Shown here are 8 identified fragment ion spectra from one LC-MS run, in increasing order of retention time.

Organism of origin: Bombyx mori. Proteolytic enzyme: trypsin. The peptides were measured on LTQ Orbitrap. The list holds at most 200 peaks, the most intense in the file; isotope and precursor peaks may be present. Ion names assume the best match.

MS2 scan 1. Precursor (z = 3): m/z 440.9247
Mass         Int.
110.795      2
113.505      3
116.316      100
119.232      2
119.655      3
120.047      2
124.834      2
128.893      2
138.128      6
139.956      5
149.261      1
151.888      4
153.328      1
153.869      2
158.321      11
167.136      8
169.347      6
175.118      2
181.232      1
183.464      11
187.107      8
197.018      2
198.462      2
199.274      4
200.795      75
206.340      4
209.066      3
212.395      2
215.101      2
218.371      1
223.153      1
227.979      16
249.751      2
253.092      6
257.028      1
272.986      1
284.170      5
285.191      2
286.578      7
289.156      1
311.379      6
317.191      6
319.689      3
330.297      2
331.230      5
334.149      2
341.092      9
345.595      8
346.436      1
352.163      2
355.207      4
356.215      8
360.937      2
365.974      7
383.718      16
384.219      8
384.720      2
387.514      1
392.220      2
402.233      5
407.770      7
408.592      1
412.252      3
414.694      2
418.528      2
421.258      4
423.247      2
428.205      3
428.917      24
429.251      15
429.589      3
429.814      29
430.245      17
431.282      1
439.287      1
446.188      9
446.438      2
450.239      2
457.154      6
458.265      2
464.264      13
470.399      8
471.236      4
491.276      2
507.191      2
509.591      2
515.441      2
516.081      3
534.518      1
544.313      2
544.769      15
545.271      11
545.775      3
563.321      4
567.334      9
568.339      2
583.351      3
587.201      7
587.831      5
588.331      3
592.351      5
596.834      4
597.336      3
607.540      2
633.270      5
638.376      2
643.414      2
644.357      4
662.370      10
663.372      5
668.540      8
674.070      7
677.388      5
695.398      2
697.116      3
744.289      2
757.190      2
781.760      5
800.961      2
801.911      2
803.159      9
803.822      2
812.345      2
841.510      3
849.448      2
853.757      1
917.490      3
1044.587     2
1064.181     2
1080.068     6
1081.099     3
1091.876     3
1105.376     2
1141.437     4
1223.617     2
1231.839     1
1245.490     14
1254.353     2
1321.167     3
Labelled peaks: {"402.233": "y4", "643.414": "y6", "841.510": "y8", "421.258": "y8++", "592.351": "y11++", "253.092": "b2", "352.163": "b3", "289.156": "b5++", "544.313": "b10++", "587.831": "b11++", "384.219": "y4-H2O", "412.252": "y8-H2O++", "583.351": "y11-H2O++", "334.149": "b3-H2O", "588.331": "b11++ M+1"}
Top hit: HDVKPTLKPASK [0.90]

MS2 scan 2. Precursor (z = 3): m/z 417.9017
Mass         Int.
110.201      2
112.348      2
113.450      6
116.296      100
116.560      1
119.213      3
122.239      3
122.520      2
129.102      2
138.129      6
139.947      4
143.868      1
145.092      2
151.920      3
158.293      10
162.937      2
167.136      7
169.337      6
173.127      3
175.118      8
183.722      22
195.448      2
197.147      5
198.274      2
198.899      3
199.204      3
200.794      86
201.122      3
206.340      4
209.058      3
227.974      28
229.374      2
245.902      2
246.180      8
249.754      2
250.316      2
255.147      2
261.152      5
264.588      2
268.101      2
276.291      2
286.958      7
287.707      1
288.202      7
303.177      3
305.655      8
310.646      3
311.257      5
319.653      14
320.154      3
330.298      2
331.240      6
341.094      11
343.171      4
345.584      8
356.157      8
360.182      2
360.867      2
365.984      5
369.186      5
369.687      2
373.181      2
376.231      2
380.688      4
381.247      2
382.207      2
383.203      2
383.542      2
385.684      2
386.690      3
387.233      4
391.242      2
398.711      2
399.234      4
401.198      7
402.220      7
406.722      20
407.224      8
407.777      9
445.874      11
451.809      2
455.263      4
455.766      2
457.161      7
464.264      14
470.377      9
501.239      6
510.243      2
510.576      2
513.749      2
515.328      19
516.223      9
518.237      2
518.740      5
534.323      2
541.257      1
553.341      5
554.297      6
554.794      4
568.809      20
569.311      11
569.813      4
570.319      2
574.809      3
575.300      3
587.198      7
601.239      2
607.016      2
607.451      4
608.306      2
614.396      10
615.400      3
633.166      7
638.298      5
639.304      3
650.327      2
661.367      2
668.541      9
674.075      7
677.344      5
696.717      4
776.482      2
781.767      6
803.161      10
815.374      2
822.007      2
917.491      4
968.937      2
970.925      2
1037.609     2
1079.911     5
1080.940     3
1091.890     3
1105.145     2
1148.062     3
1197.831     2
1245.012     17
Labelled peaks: {"175.118": "y1", "288.202": "y2", "515.328": "y4", "614.396": "y5", "376.231": "y6++", "455.263": "y8++", "343.171": "b3", "501.239": "b5", "638.298": "b6", "319.653": "b6++", "369.186": "b7++", "310.646": "b6-H2O++", "360.182": "b7-H2O++", "320.154": "b6++ M+1", "369.687": "b7++ M+1", "455.766": "y8++ M+1", "615.400": "y5 M+1", "639.304": "b6 M+1"}
Top hit: RADGTHVINLR [0.90]

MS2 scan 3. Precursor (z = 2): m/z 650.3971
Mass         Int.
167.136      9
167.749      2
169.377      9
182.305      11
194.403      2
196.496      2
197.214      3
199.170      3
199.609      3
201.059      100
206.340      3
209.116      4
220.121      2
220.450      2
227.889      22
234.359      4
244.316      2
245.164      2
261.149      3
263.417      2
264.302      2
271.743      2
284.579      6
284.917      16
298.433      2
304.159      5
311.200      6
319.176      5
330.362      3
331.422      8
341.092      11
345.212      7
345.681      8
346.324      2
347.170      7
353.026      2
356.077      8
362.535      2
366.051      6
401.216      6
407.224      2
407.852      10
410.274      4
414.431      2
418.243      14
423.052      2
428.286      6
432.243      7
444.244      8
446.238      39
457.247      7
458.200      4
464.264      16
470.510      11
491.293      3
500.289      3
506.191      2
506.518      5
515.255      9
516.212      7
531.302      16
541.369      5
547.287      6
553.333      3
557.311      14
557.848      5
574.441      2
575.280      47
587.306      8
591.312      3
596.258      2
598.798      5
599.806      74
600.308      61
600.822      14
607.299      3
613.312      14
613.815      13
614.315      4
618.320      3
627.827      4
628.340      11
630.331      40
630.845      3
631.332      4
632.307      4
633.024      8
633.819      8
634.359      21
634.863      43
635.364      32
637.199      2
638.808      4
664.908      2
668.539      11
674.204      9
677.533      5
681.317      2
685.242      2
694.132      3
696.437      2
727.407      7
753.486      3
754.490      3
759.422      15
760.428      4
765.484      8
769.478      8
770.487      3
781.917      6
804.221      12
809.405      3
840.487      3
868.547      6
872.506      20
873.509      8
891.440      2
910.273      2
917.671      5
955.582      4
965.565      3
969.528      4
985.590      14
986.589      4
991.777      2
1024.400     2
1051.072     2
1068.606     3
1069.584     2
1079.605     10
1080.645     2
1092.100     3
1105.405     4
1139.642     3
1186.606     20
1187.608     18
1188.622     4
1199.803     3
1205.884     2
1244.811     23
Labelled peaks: {"345.212": "y3", "432.243": "y4", "759.422": "y7", "872.506": "y8", "985.590": "y9", "428.286": "b4", "541.369": "b5", "769.478": "b7", "868.547": "b8", "955.582": "b9", "410.274": "b4-H2O", "760.428": "y7 M+1", "770.487": "b7 M+1", "873.509": "y8 M+1", "986.589": "y9 M+1"}
Top hit: VSKLLLDVSPTK [0.90]

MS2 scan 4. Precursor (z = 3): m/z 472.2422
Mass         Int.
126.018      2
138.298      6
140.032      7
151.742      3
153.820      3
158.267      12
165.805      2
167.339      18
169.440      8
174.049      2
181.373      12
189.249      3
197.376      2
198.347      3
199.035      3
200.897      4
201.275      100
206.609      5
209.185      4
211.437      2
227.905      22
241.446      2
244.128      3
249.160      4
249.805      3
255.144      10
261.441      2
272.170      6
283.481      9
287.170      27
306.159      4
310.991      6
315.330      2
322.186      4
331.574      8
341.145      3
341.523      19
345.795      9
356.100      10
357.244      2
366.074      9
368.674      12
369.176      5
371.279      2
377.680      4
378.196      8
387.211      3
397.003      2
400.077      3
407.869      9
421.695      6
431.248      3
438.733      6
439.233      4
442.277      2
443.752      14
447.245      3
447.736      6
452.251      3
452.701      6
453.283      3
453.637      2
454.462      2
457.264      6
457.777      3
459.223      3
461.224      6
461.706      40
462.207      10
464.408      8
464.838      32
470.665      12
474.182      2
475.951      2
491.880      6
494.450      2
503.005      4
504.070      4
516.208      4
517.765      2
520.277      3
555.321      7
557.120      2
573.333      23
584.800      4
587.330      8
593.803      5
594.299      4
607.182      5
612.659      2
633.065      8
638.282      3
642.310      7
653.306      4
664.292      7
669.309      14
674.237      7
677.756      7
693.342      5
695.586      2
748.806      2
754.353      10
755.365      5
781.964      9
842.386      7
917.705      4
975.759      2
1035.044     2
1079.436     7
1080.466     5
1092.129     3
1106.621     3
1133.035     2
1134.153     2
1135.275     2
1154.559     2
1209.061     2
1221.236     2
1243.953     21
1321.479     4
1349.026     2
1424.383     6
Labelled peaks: {"573.333": "y5", "287.170": "y5++", "387.211": "y7++", "443.752": "y8++", "593.803": "y11++", "642.310": "b6", "842.386": "b8", "555.321": "y5-H2O", "520.277": "y10-H2O++", "584.800": "y11-H2O++", "594.299": "y11++ M+1"}
Top hit: DLENGLAEPSITR [0.90]

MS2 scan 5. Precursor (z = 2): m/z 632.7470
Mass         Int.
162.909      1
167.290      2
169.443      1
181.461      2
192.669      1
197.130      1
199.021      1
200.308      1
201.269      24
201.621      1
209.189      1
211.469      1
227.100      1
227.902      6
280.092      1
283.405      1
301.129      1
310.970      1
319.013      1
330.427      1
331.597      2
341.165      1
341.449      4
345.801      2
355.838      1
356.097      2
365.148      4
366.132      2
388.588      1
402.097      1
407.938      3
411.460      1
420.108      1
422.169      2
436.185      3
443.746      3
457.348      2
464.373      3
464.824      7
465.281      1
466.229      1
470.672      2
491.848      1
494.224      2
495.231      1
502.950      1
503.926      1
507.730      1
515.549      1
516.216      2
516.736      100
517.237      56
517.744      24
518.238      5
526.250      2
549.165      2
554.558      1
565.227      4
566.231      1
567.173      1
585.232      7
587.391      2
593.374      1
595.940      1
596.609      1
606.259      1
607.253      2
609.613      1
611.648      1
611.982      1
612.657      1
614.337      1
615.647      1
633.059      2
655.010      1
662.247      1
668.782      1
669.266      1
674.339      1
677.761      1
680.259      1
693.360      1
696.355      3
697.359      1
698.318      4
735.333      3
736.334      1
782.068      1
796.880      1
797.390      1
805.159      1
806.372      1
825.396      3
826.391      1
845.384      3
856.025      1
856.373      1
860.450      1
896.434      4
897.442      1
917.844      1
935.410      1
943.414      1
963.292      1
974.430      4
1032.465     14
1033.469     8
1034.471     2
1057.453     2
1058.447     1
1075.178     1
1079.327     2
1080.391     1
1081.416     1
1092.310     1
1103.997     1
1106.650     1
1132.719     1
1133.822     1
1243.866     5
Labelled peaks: {"365.148": "y3", "422.169": "y4", "585.232": "y5", "698.318": "y6", "845.384": "y7", "974.430": "y8", "420.108": "b3", "567.173": "b4", "680.259": "b5", "402.097": "b3-H2O", "549.165": "b4-H2O", "662.247": "b5-H2O"}
Top hit: C[+58.0055]EEFIYGGC[+58.0055]K [0.90]

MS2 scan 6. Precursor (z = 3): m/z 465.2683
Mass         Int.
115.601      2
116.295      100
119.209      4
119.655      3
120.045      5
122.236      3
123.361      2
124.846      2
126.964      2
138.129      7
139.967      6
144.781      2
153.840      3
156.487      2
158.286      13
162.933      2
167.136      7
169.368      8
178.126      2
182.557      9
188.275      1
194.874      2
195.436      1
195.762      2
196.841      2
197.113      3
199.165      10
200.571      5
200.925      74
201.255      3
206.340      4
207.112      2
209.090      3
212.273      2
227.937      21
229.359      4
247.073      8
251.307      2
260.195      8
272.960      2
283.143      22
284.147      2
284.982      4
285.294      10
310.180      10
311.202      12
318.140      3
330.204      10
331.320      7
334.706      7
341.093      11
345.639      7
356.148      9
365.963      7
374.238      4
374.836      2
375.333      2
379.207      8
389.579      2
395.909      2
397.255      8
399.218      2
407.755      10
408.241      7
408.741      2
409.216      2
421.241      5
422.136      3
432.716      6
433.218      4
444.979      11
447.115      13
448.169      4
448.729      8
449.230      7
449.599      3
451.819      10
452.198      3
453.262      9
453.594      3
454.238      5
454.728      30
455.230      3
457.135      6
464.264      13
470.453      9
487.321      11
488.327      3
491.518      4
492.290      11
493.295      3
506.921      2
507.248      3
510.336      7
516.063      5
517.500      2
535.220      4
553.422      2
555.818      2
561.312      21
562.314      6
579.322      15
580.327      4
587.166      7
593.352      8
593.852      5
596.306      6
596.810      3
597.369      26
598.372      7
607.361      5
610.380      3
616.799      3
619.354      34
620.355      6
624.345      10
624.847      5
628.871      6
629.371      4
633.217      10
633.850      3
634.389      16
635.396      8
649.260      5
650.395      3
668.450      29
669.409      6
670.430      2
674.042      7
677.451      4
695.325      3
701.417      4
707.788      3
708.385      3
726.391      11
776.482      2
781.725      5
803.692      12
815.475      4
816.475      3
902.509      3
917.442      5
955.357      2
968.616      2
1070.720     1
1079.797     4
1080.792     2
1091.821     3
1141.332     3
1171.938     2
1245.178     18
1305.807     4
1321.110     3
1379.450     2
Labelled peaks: {"397.255": "y3", "510.336": "y4", "597.369": "y5", "334.706": "y6++", "815.475": "y7", "408.241": "y7++", "902.509": "y8", "593.352": "y11++", "628.871": "y12++", "379.207": "b4", "492.290": "b5", "579.322": "b6", "726.391": "b7", "399.218": "b8++", "555.818": "b11++", "624.345": "b12++", "650.395": "y6-H2O", "561.312": "b6-H2O", "708.385": "b7-H2O", "408.741": "y7++ M+1", "493.295": "b5 M+1", "562.314": "b6-H2O M+1", "580.327": "b6 M+1", "593.852": "y11++ M+1", "598.372": "y5 M+1", "624.847": "b12++ M+1", "629.371": "y12++ M+1", "816.475": "y7 M+1"}
Top hit: HAGILSFASLLHK [0.98]

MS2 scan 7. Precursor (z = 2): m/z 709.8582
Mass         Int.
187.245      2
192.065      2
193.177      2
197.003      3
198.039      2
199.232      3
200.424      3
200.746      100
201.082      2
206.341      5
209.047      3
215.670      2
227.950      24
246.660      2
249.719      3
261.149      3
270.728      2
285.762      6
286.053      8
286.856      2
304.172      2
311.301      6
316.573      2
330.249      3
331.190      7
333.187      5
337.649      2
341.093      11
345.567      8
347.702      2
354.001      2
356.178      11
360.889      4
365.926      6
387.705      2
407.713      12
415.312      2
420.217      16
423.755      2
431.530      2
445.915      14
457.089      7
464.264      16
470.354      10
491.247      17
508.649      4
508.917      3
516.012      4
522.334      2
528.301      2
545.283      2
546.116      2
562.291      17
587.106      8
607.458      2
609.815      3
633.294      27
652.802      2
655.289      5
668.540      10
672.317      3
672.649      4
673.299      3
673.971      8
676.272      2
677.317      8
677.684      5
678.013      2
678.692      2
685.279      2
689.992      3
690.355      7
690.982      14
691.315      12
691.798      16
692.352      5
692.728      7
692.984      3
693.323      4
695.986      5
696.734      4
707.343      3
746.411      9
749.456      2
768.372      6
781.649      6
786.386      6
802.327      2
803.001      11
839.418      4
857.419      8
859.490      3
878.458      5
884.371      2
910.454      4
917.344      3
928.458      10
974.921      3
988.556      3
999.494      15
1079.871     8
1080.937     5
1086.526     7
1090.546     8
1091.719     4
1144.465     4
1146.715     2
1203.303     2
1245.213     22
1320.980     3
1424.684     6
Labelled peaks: {"333.187": "y3", "420.217": "y4", "562.291": "y6", "746.411": "y8", "859.490": "y9", "609.815": "y12++", "673.299": "b6", "786.386": "b7", "857.419": "b8", "928.458": "b9", "999.494": "b10", "1086.526": "b11", "655.289": "b6-H2O", "768.372": "b7-H2O", "910.454": "b9-H2O"}
Top hit: EATEELIAAASSAR [0.99]

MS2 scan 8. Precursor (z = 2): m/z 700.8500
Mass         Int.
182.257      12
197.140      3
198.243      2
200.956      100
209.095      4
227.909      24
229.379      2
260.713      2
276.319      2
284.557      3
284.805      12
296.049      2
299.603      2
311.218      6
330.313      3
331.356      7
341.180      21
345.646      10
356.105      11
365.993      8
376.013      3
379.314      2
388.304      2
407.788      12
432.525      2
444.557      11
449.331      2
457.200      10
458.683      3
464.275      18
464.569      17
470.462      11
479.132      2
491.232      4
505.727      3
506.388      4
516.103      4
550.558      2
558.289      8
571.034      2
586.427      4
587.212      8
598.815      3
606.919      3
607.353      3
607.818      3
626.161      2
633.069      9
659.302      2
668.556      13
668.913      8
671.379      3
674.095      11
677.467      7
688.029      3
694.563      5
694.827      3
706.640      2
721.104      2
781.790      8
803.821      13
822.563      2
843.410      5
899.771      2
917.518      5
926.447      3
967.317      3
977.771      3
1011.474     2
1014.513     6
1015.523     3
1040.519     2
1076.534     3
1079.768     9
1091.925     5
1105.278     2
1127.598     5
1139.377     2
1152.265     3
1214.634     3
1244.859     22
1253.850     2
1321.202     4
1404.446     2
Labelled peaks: {"558.289": "y4", "671.379": "y5", "1014.513": "y8", "1127.598": "y9", "1214.634": "y10", "607.818": "y10++", "843.410": "b8", "598.815": "y10-H2O++", "926.447": "b9-H2O", "1015.523": "y8 M+1"}
Top hit: DASLDDLLTYFK [0.90]